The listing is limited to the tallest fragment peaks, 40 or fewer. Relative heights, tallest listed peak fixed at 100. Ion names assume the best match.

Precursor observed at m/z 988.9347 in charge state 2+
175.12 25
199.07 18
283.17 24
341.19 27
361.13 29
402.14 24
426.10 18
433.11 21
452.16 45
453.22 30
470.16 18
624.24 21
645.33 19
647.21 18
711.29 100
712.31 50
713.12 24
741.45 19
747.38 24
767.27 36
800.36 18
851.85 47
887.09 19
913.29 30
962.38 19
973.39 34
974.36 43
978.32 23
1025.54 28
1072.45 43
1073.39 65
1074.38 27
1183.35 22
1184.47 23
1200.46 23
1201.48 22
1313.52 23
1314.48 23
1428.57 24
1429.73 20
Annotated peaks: {"y1 +R": 175.12, "y3 +YN": 452.16, "y5 +GD": 624.24, "y6 +S": 711.29, "y8 +FD": 973.39, "y9 +V": 1072.45, "y10 +Q": 1200.46, "y11 +L": 1313.52, "y12 +D": 1428.57, "b4": 402.14, "b6-NH3": 647.21, "y6 isotope": 712.31, "y11 isotope": 1314.48, "y12 isotope": 1429.73}
Interpretation: ASNEFDLQVFDSGDYNR
Assignment confidence: confident, 99%
PTMs: none; Elemental formula: C85H121N23O32; Calculated monoisotopic mass: 1975.8548 Da; Intensity explained: 41%; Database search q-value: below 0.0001; From protein: Alpha-1,4 glucan phosphorylase (Tery_0218, Q119W7); Taxon: Trichodesmium erythraeum; Order taken from the database: A1-E4, F10-D11, G13-D14, Y15-N16

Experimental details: Organism: Trichodesmium erythraeum IMS101. Sample details: strain: IMS101. Digestion of the proteins employed trypsin. The mass spectrometer was Orbitrap Fusion. Low-resolution MS/MS; allow 0.5 m/z on fragment masses.